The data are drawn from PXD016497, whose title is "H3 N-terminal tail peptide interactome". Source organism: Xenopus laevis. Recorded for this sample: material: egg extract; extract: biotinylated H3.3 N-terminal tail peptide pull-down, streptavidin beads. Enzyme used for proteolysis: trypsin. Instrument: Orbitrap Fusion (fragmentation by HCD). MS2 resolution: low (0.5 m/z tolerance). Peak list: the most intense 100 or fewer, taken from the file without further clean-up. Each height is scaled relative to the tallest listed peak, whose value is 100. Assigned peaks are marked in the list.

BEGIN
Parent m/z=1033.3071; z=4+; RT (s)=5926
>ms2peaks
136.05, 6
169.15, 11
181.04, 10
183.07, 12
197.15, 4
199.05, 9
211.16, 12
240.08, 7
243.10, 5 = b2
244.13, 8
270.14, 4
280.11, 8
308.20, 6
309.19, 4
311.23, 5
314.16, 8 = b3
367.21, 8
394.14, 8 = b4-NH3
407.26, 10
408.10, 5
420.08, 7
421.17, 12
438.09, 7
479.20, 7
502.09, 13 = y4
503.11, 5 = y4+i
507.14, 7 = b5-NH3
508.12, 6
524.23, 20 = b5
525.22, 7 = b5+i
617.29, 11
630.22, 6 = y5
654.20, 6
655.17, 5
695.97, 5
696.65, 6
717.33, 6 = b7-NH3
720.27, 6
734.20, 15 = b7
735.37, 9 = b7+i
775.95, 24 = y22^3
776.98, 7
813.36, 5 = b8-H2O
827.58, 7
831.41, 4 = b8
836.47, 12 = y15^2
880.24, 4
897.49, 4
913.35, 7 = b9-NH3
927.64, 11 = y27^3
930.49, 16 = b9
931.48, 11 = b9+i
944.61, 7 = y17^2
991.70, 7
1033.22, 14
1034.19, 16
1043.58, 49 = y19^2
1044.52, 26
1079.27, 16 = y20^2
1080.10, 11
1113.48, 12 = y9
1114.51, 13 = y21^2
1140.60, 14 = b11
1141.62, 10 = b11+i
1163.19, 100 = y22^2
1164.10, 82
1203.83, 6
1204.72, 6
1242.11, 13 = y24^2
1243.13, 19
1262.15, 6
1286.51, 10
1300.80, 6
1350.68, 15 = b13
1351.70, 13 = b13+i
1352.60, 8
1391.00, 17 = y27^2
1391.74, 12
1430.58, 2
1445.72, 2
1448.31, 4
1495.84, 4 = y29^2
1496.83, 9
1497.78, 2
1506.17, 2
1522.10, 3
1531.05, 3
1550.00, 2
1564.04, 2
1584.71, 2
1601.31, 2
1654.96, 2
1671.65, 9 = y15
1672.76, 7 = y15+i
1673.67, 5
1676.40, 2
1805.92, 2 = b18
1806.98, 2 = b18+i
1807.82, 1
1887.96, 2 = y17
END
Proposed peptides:
#1 QNAPIPLPVPLPLPTVSAPAAPTSEPSTTTAPKEEKPEEK (confidence 0.99)
PTMs: none
Mass error: +3.8 ppm
Bonds covered: 18 of 39
Protein: UV excision repair protein RAD23 (XELAEV_18010029mg, A0A974DTD3)
Location: 114-153
Species: Xenopus laevis
Neutral mass: 4129.199 Da
Order not fixed by the main ion series: Q1-N2, P4-I5, P6-L7, P10-L11, P12-L13, P14-V16, S17-A18, P22-T23, S24-E25, P26-A31, P32-E35, P37-K40